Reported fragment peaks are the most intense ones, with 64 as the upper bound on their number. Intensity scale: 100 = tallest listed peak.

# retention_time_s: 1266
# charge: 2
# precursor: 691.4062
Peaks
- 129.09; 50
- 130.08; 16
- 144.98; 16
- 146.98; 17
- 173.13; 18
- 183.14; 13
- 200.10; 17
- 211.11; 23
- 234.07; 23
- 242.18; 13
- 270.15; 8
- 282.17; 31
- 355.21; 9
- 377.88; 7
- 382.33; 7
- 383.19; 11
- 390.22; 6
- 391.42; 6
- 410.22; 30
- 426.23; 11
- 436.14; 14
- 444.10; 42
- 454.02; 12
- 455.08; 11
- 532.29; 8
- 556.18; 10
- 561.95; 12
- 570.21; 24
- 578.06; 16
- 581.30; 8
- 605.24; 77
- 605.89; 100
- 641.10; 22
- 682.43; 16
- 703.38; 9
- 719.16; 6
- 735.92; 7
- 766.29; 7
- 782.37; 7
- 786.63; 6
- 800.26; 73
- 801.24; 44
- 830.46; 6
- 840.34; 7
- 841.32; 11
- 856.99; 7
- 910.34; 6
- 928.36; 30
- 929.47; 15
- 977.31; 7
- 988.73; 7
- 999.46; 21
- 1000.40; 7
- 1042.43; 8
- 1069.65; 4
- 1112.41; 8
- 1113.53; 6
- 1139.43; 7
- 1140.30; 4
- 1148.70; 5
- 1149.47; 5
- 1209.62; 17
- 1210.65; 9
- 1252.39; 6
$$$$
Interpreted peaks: 146.98 -> y1, 234.07 -> y2, 444.10 -> y4, 703.38 -> y7, 800.26 -> y8, 928.36 -> y9, 999.46 -> y10, 1112.41 -> y11, 1209.62 -> y12, 605.24 -> y12++, 641.10 -> y13++, 173.13 -> b2, 270.15 -> b3, 383.19 -> b4, 454.02 -> b5, 766.29 -> b8, 1148.70 -> b12, 129.09 -> y1-H2O, 782.37 -> y8-H2O, 436.14 -> b5-H2O, 144.98 -> a2, 242.18 -> a3, 355.21 -> a4, 426.23 -> a5 or y4-H2O, 682.43 -> precursor-H2O++, 801.24 -> y8 iso1, 929.47 -> y9 iso1, 1000.40 -> y10 iso1, 1113.53 -> y11 iso1, 1210.65 -> y12 iso1
Putative IDs:
#1 TAPLAKPSTAPLSK: 99%
Modifications: none
Chemical formula: C62H108N16O19
Monoisotopic mass: 1380.7977 Da
Error: +0.1 ppm
Bond coverage: 11 of 13
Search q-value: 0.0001
Order not fixed by the main ion series: T9-A10, P11-L12

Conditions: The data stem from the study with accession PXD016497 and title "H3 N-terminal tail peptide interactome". The sample under study is from Xenopus laevis. Streptavidin beads carrying biotinylated H3.3 tail peptides incubated with interphase or mitotic egg extracts, washed, on-bead trypsin/LysC digestion, C18 StageTip desalting; RSLCnano nanoLC coupled to an Orbitrap Fusion Tribrid; Sequest HF search (Proteome Discoverer). For digestion, trypsin was used. Fragmentation was carried out by HCD. Fragment masses are of low resolution, good to about 0.5 m/z.